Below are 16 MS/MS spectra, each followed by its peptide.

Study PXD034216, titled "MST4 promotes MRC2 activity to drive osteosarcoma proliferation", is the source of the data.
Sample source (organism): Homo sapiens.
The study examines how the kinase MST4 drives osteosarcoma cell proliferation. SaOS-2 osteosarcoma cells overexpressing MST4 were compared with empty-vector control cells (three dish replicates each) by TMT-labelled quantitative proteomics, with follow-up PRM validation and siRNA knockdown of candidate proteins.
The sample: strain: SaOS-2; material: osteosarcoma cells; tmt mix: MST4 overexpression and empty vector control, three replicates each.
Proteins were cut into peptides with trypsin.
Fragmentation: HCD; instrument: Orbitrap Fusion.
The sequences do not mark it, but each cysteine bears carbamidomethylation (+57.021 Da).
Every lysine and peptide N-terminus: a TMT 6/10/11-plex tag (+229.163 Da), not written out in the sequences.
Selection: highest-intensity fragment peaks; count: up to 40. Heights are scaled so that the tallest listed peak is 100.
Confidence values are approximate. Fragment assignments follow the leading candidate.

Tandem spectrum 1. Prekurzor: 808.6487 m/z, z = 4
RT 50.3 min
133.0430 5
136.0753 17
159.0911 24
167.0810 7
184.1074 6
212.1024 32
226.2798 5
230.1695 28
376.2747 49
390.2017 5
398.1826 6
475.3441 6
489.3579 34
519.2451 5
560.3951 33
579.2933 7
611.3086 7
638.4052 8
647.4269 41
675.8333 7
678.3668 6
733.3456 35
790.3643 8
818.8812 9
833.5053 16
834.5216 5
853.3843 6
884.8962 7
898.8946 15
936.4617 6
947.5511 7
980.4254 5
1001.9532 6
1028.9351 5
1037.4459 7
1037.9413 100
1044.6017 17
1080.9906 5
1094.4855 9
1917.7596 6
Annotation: 376.2747 [y1 +K] | 489.3579 [y2 +L] | 560.3951 [y3 +A] | 647.4269 [y4 +S] | 833.5053 [y5 +W] | 947.5511 [y6 +N] | 1044.6017 [y7 +P] | 390.2017 [b1 +C] | 519.2451 [b2 +E] | 611.3086 [b6++] | 675.8333 [b7++ +E] | 733.3456 [b8++ +D] | 790.3643 [b10++ +GG] | 818.8812 [b11++ +G] | 898.8946 [b12++ +C] | 980.4254 [b13++ +Y] | 1037.9413 [b14++ +D] | 1094.4855 [b15++ +I] | 1028.9351 [b14-H2O++] | 184.1074 [internal-PN-CO] | 212.1024 [internal-PN] | 398.1826 [internal-PNW] | 133.0430 [imm(C(cam))] | 136.0753 [imm(Y)] | 159.0911 [imm(W)] | 230.1695 [cleaved tag]
Proposed peptide: CESEEKEDGGGCYDIPNWSALK
ID confidence: fairly confident
Other possibilities: none
Modified residues: only the fixed ones; Molecular formula: C130[13C]12H218N31[15N]3O47S2; Precursor mass error: +5.8 ppm; Matched intensity: 86%; Order not shown by the fragments: S3-K6

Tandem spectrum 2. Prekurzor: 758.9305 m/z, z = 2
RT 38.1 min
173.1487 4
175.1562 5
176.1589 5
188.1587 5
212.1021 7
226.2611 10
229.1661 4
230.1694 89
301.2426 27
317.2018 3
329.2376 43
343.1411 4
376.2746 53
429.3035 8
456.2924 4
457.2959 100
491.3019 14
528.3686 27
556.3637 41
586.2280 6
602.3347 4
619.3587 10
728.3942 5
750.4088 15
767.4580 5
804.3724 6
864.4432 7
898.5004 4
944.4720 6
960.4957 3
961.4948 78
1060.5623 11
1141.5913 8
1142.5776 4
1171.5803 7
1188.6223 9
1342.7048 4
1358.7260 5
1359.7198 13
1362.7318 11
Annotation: 376.2746 [y1 +K] | 491.3019 [y2 +D] | 619.3587 [y3 +Q] | 864.4432 [y5 +NM] | 961.4948 [y6 +P] | 1060.5623 [y7 +V] | 1188.6223 [y8 +Q] | 329.2376 [b1 +V] | 457.2959 [b2 +Q] | 556.3637 [b3 +V] | 767.4580 [b5 +PN] | 898.5004 [b6 +M] | 1141.5913 [b8 +QD] | 602.3347 [y3-NH3] | 944.4720 [y6-NH3] | 301.2426 [a1] | 429.3035 [a2] | 528.3686 [a3] | 212.1021 [internal-PN] | 343.1411 [internal-PNM] | 586.2280 [internal-PNMQD] | 230.1694 [cleaved tag]
Proposed peptide: VQVPNMQDK
ID confidence: confident
Other possibilities: none
Modified residues: only the fixed ones; Molecular formula: C60[13C]8H115N15[15N]2O19S; Precursor mass error: -1.3 ppm; Matched intensity: 83%; Order not shown by the fragments: none

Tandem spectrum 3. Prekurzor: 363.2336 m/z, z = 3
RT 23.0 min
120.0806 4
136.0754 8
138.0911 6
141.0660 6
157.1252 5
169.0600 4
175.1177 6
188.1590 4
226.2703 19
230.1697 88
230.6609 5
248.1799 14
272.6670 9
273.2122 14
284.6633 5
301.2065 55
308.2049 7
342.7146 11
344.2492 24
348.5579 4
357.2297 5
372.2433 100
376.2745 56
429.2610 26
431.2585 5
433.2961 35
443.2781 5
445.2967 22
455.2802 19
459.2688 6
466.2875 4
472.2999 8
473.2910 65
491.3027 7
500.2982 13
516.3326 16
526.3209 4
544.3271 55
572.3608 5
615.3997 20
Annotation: 376.2745 [y1 +K] | 301.2065 [b1 +A] | 372.2433 [b2 +A] | 443.2781 [b3 +A] | 544.3271 [b4 +T] | 526.3209 [b4-H2O] | 273.2122 [a1] | 344.2492 [a2] | 516.3326 [a4] | 357.2297 [prec-H2O+++] | 230.1697 [cleaved tag]
Proposed peptide: AAATPAK
ID confidence: fairly confident
Other possibilities: none
Modified residues: only the fixed ones; Molecular formula: C43[13C]8H88N10[15N]2O13; Precursor mass error: -1.2 ppm; Matched intensity: 54%; Order not shown by the fragments: P5-A6

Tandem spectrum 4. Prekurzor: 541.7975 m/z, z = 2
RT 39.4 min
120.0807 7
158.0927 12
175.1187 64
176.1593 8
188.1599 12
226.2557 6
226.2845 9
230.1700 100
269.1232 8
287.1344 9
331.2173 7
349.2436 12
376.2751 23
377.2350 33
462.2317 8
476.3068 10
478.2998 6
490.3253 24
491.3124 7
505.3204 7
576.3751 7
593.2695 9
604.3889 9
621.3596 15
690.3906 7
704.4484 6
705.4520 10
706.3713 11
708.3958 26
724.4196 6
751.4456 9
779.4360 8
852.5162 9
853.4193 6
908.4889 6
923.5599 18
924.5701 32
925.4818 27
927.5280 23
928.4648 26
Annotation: 175.1187 [y1 +R] | 462.2317 [y4 +SAE] | 593.2695 [y5 +M] | 377.2350 [b1 +F] | 490.3253 [b2 +L] | 621.3596 [b3 +M] | 708.3958 [b4 +S] | 779.4360 [b5 +A] | 908.4889 [b6 +E] | 158.0927 [y1-NH3] | 287.1344 [y2-NH3] | 690.3906 [b4-H2O] | 349.2436 [a1] | 120.0807 [imm(F)] | 230.1700 [cleaved tag]
Proposed peptide: FLMSAER
ID confidence: confident
Other possibilities: none
Modified residues: only the fixed ones; Molecular formula: C45[13C]4H80N11[15N]O13S; Precursor mass error: +1.1 ppm; Matched intensity: 53%; Order not shown by the fragments: none

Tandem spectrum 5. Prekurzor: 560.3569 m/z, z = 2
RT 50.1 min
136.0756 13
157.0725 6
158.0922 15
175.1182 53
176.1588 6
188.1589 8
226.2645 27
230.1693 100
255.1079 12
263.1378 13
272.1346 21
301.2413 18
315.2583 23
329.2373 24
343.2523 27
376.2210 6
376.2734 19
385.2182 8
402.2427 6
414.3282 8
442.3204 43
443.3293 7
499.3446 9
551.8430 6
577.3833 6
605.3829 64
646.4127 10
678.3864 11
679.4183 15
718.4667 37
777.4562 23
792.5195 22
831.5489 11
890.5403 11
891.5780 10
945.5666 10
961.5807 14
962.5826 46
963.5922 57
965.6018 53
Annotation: 175.1182 [y1 +R] | 402.2427 [y3 +LN] | 678.3864 [y5 +YI] | 777.4562 [y6 +V] | 343.2523 [b1 +L] | 442.3204 [b2 +V] | 605.3829 [b3 +Y] | 718.4667 [b4 +I] | 831.5489 [b5 +L] | 158.0922 [y1-NH3] | 272.1346 [y2-NH3] | 385.2182 [y3-NH3] | 315.2583 [a1] | 414.3282 [a2] | 577.3833 [a3] | 551.8430 [prec-NH3++] | 263.1378 [internal-VY] | 376.2210 [internal-VYI] | 136.0756 [imm(Y)] | 230.1693 [cleaved tag]
Proposed peptide: LVYILNR
ID confidence: confident
Other possibilities: none
Modified residues: only the fixed ones; Molecular formula: C50[13C]4H91N12[15N]O12; Precursor mass error: -2.0 ppm; Matched intensity: 56%; Order not shown by the fragments: none

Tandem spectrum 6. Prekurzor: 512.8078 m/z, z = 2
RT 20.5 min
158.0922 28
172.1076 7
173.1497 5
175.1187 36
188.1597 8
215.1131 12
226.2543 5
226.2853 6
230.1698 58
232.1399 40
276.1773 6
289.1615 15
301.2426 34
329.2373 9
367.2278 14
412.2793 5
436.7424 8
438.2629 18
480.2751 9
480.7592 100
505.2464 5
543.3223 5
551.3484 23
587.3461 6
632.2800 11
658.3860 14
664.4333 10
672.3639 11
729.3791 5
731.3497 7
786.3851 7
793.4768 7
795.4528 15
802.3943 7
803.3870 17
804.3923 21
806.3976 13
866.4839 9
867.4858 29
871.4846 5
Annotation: 175.1187 [y1 +R] | 232.1399 [y2 +G] | 587.3461 [y5 +LLE] | 658.3860 [y6 +A] | 367.2278 [b1 +H] | 438.2629 [b2 +A] | 551.3484 [b3 +L] | 664.4333 [b4 +L] | 793.4768 [b5 +E] | 158.0922 [y1-NH3] | 215.1131 [y2-NH3] | 230.1698 [cleaved tag]
Proposed peptide: HALLEGR
ID confidence: confident
Other possibilities: none
Modified residues: only the fixed ones; Molecular formula: C42[13C]4H78N13[15N]O12; Precursor mass error: -1.7 ppm; Matched intensity: 41%; Order not shown by the fragments: none

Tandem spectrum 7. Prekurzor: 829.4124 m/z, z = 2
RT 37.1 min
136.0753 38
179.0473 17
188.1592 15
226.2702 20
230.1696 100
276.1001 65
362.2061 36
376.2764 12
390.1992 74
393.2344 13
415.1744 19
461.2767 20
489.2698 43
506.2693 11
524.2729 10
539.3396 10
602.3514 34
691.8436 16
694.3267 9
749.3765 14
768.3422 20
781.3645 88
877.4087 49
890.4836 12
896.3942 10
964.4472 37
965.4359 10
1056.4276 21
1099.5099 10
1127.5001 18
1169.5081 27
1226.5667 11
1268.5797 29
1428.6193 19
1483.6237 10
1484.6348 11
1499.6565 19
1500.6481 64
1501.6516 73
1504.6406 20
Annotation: 376.2764 [y1 +K] | 539.3396 [y2 +Y] | 890.4836 [y5 +STY] | 393.2344 [b1 +Y] | 524.2729 [b2 +M] | 768.3422 [b4 +ED] | 506.2693 [b2-H2O] | 136.0753 [imm(Y)] | 230.1696 [cleaved tag]
Proposed peptide: YMEDSTYYK
ID confidence: fairly confident
Other possibilities: none
Modified residues: only the fixed ones; Molecular formula: C70[13C]8H114N12[15N]2O23S; Precursor mass error: -0.5 ppm; Matched intensity: 20%; Order not shown by the fragments: E3-D4, S5-Y7

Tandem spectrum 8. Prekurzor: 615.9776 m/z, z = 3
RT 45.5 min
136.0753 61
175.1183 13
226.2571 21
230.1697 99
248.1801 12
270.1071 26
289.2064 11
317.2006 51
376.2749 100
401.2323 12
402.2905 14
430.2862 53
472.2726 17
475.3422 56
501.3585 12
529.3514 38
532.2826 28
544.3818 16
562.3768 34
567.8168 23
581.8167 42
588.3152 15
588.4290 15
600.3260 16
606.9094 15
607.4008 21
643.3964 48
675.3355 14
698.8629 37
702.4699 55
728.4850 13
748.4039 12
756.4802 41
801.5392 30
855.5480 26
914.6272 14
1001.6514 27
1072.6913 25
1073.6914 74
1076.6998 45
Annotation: 175.1183 [y1 +R] | 675.3355 [y4 +WQW] | 401.2323 [b2 +GN] | 472.2726 [b3 +A] | 600.3260 [b4 +Q] | 230.1697 [cleaved tag]
Proposed peptide: GNAQNTDGAIWQWR
ID confidence: fairly confident
Other possibilities: none
Modified residues: only the fixed ones; Molecular formula: C78[13C]4H121N24[15N]O24; Precursor mass error: -0.6 ppm; Matched intensity: 13%; Order not shown by the fragments: G1-N2, N5-I10, W11-W13

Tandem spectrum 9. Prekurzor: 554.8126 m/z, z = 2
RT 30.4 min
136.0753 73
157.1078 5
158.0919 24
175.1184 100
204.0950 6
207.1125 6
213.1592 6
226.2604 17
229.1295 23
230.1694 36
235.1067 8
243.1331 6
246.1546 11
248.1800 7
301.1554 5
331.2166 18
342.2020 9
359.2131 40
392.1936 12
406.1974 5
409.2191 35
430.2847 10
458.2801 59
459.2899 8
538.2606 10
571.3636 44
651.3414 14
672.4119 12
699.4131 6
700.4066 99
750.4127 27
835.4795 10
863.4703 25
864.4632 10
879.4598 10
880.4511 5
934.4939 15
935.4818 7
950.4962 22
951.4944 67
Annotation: 175.1184 [y1 +R] | 246.1546 [y2 +A] | 409.2191 [y3 +Y] | 538.2606 [y4 +E] | 651.3414 [y5 +I] | 750.4127 [y6 +V] | 359.2131 [b1 +E] | 458.2801 [b2 +V] | 571.3636 [b3 +I] | 700.4066 [b4 +E] | 863.4703 [b5 +Y] | 157.1078 [y1-H2O] | 158.0919 [y1-NH3] | 229.1295 [y2-NH3] | 392.1936 [y3-NH3] | 331.2166 [a1] | 430.2847 [a2] | 672.4119 [a4] | 835.4795 [a5] | 207.1125 [internal-YA-CO] | 213.1592 [internal-VI] | 235.1067 [internal-YA] | 243.1331 [internal-IE] | 342.2020 [internal-VIE] | 406.1974 [internal-IEY] | 136.0753 [imm(Y)] | 230.1694 [cleaved tag]
Proposed peptide: EVIEYAR
ID confidence: confident
Other possibilities: none
Modified residues: only the fixed ones; Molecular formula: C47[13C]4H82N11[15N]O15; Precursor mass error: -1.9 ppm; Matched intensity: 80%; Order not shown by the fragments: none

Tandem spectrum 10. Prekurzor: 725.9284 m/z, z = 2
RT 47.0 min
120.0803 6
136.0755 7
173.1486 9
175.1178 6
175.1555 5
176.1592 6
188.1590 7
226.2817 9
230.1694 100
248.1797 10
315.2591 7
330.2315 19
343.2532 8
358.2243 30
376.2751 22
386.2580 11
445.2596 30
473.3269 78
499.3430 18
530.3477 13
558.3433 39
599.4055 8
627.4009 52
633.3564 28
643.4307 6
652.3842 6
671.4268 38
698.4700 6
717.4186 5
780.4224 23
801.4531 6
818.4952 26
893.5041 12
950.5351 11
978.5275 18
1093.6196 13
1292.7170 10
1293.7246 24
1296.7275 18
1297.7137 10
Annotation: 376.2751 [y1 +K] | 473.3269 [y2 +P] | 633.3564 [y3 +C] | 780.4224 [y4 +F] | 893.5041 [y5 +L] | 1093.6196 [y7 +SL] | 358.2243 [b1 +Q] | 445.2596 [b2 +S] | 558.3433 [b3 +L] | 671.4268 [b4 +L] | 818.4952 [b5 +F] | 978.5275 [b6 +C] | 330.2315 [a1] | 530.3477 [a3] | 643.4307 [a4] | 950.5351 [a6] | 717.4186 [prec-NH3++] | 120.0803 [imm(F)] | 230.1694 [cleaved tag]
Proposed peptide: QSLLFCPK
ID confidence: confident
Other possibilities: none
Modified residues: only the fixed ones; Molecular formula: C61[13C]8H113N13[15N]2O16S; Precursor mass error: +0.2 ppm; Matched intensity: 68%; Order not shown by the fragments: none

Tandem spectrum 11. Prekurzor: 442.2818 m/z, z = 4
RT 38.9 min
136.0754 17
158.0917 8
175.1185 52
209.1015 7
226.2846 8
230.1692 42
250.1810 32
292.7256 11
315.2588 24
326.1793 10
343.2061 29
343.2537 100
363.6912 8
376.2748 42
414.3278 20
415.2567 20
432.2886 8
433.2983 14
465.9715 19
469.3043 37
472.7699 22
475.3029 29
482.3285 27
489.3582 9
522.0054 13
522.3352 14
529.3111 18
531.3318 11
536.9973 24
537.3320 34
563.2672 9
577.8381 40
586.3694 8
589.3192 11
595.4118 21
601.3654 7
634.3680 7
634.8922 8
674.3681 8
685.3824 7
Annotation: 175.1185 [y1 +R] | 343.2061 [y3 +PA] | 415.2567 [y5++ +KE] | 472.7699 [y6++ +D] | 529.3111 [y7++ +L] | 577.8381 [y8++ +P] | 343.2537 [b1 +L] | 250.1810 [b2++ +R] | 469.3043 [b6++] | 432.2886 [b7+++ +K] | 475.3029 [b8+++ +E] | 531.3318 [b10+++ +PA] | 158.0917 [y1-NH3] | 326.1793 [y3-NH3] | 482.3285 [b2-NH3] | 595.4118 [b3-NH3] | 315.2588 [a1] | 586.3694 [internal-LDK] | 230.1692 [cleaved tag]
Proposed peptide: LRLPLDKEPAR
ID confidence: confident
Other possibilities: none
Modified residues: only the fixed ones; Molecular formula: C74[13C]8H142N20[15N]2O20; Precursor mass error: +0.1 ppm; Matched intensity: 64%; Order not shown by the fragments: P9-A10

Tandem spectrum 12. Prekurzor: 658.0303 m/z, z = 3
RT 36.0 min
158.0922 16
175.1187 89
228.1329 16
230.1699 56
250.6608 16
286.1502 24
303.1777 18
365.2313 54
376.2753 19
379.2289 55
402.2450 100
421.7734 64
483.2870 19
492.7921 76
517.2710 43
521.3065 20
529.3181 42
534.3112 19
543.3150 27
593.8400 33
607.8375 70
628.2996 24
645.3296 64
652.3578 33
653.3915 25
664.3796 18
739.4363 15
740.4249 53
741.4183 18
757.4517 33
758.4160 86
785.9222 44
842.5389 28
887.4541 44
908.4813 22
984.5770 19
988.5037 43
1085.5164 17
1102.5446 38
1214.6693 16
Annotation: 175.1187 [y1 +R] | 303.1777 [y2 +Q] | 402.2450 [y3 +V] | 517.2710 [y4 +D] | 645.3296 [y5 +Q] | 758.4160 [y6 +L] | 887.4541 [y7 +E] | 988.5037 [y8 +T] | 1102.5446 [y9 +N] | 250.6608 [b2++ +RN] | 757.4517 [b5 +LGS] | 379.2289 [b5++] | 984.5770 [b7 +IN] | 492.7921 [b7++] | 543.3150 [b8++ +T] | 1214.6693 [b9 +E] | 607.8375 [b9++] | 664.3796 [b10++ +L] | 785.9222 [b12++ +QD] | 158.0922 [y1-NH3] | 286.1502 [y2-NH3] | 628.2996 [y5-NH3] | 1085.5164 [y9-NH3] | 483.2870 [b2-NH3] | 653.3915 [b4-NH3] | 739.4363 [b5-H2O] | 740.4249 [b5-NH3] | 534.3112 [b8-H2O++] | 652.3578 [prec-NH3+++] | 228.1329 [internal-NL] | 230.1699 [cleaved tag]
Proposed peptide: RNLGSINTELQDVQR
ID confidence: confident
Other possibilities: none
Modified residues: only the fixed ones; Molecular formula: C79[13C]4H143N26[15N]O28; Precursor mass error: -0.5 ppm; Matched intensity: 80%; Order not shown by the fragments: R1-N2, L3-S5

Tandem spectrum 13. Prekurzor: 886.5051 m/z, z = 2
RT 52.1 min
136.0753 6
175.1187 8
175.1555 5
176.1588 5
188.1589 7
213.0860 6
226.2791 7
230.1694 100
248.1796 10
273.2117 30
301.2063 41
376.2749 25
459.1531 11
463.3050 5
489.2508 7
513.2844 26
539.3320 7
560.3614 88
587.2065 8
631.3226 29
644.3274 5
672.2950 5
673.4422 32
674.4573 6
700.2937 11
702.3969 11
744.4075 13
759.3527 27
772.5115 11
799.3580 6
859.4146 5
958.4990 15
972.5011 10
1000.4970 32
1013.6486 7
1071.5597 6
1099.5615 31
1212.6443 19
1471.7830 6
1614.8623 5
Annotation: 376.2749 [y1 +K] | 463.3050 [y2 +S] | 560.3614 [y3 +P] | 673.4422 [y4 +L] | 772.5115 [y5 +V] | 1013.6486 [y7 +QL] | 1471.7830 [y11] | 301.2063 [b1 +A] | 513.2844 [b3 +PD] | 644.3274 [b4 +M] | 759.3527 [b5 +D] | 1000.4970 [b7 +QL] | 1099.5615 [b8 +V] | 1212.6443 [b9 +L] | 273.2117 [a1] | 972.5011 [a7] | 1071.5597 [a8] | 213.0860 [internal-PD] | 459.1531 [internal-PDMD] | 587.2065 [internal-PDMDQ] | 700.2937 [internal-PDMDQL] | 230.1694 [cleaved tag]
Proposed peptide: APDMDQLVLPSK
ID confidence: confident
Other possibilities: none
Modified residues: only the fixed ones; Molecular formula: C73[13C]8H136N16[15N]2O23S; Precursor mass error: +0.1 ppm; Matched intensity: 78%; Order not shown by the fragments: P2-D3, Q6-L7

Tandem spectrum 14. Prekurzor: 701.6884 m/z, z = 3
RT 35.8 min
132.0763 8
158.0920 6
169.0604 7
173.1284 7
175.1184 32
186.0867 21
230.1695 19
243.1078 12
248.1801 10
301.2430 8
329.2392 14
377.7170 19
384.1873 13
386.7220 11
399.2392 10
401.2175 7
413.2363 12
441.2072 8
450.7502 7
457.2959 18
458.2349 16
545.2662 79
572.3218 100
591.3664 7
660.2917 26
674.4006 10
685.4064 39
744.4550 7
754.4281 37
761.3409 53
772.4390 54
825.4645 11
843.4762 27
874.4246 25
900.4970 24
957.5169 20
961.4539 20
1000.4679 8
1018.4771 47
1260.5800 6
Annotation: 175.1184 [y1 +R] | 401.2175 [y3 +PE] | 458.2349 [y4 +G] | 545.2662 [y5 +S] | 660.2917 [y6 +D] | 761.3409 [y7 +T] | 874.4246 [y8 +L] | 961.4539 [y9 +S] | 1018.4771 [y10 +G] | 1260.5800 [y13 +GGQ] | 329.2392 [b1 +V] | 457.2959 [b2 +Q] | 572.3218 [b3 +D] | 685.4064 [b4 +L] | 772.4390 [b5 +S] | 843.4762 [b6 +A] | 900.4970 [b7 +G] | 957.5169 [b8 +G] | 158.0920 [y1-NH3] | 384.1873 [y3-NH3] | 441.2072 [y4-NH3] | 1000.4679 [y10-H2O] | 754.4281 [b5-H2O] | 825.4645 [b6-H2O] | 301.2430 [a1] | 186.0867 [internal-GQ] | 243.1078 [internal-GGQ] | 230.1695 [cleaved tag]
Proposed peptide: VQDLSAGGQGSLTDSGPER
ID confidence: confident
Other possibilities: none
Modified residues: only the fixed ones; Molecular formula: C83[13C]4H144N25[15N]O34; Precursor mass error: -0.4 ppm; Matched intensity: 87%; Order not shown by the fragments: P17-E18

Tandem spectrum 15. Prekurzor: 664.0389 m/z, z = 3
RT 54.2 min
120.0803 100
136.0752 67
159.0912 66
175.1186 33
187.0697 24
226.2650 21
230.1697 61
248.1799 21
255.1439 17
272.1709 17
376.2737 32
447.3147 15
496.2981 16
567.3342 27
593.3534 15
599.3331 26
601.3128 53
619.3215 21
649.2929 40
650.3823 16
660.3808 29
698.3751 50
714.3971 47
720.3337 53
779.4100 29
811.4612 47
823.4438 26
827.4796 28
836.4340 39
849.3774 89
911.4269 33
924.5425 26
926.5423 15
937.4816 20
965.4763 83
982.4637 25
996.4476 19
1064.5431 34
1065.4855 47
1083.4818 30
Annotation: 376.2737 [y1 +K] | 447.3147 [y2 +A] | 601.3128 [b4] | 714.3971 [b5 +I] | 827.4796 [b6 +L] | 926.5423 [b7 +V] | 230.1697 [cleaved tag]
Proposed peptide: DAANILVMGVENSAK
ID confidence: fairly confident
Other possibilities: none
Modified residues: only the fixed ones; Molecular formula: C80[13C]8H150N20[15N]2O27S; Precursor mass error: -1.1 ppm; Matched intensity: 17%; Order not shown by the fragments: D1-N4, M8-S13

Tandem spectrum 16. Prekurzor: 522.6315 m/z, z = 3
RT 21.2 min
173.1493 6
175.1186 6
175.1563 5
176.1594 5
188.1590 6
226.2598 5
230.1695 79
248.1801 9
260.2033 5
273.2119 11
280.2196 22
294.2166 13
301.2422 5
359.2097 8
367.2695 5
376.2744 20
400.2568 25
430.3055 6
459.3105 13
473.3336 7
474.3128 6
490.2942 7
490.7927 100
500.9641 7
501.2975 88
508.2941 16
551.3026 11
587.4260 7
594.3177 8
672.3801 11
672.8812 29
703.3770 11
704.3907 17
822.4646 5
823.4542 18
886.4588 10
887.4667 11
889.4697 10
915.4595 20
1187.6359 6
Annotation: 376.2744 [y1 +K] | 587.4260 [b1 +K] | 294.2166 [b1++] | 400.2568 [b3++ +PD] | 459.3105 [y2-CH4SO] | 915.4595 [y6-CH4SO] | 501.2975 [prec-CH4SO+++] | 230.1695 [cleaved tag]
Proposed peptide: KPDEDM(+15.99)K
ID confidence: fairly confident
Other possibilities: none
Modified residues: oxidation on M6; Molecular formula: C59[13C]12H119N12[15N]3O21S; Precursor mass error: -0.8 ppm; Matched intensity: 40%; Order not shown by the fragments: P2-D3, E4-M6